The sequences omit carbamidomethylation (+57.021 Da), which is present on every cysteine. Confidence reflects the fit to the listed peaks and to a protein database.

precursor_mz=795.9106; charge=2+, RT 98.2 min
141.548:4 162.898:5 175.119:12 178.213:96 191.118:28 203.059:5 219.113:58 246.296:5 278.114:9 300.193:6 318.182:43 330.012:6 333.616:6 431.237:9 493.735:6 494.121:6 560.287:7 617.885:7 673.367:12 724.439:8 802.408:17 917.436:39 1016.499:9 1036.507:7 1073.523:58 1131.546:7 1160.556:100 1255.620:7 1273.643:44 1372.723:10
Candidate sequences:
1. AFVLSGVDELEQQR (confident, 99%)
Chemical formula: C69H111N19O24 | Theoretical neutral mass: 1589.8049 Da | Explained intensity: 71% | Source protein: von Willebrand factor (VWF, A0A1D5R0L5) | Residues: 1563-1576 | Precursor neutral mass: 1589.807 Da | Order not shown by the fragments: A1-F2, L10-E11
Peak annotations: 175.119 = y1, 191.118 = a2, 219.113 = b2, 300.193 = VLS internal, 318.182 = b3, 431.237 = y3, 673.367 = y5, 802.408 = y6, 917.436 = y7, 1016.499 = y8, 1073.523 = y9, 1160.556 = y10, 1255.620 = y11-H2O, 1273.643 = y11, 1372.723 = y12

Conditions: Derived from Macaca mulatta. Recorded for this sample: material: depleted plasma; health: cortical injury of primary motor cortex; time: 14 days after injury (before second infusion). Enzyme used for proteolysis: trypsin. Data were collected with HCD fragmentation on Orbitrap Fusion Lumos.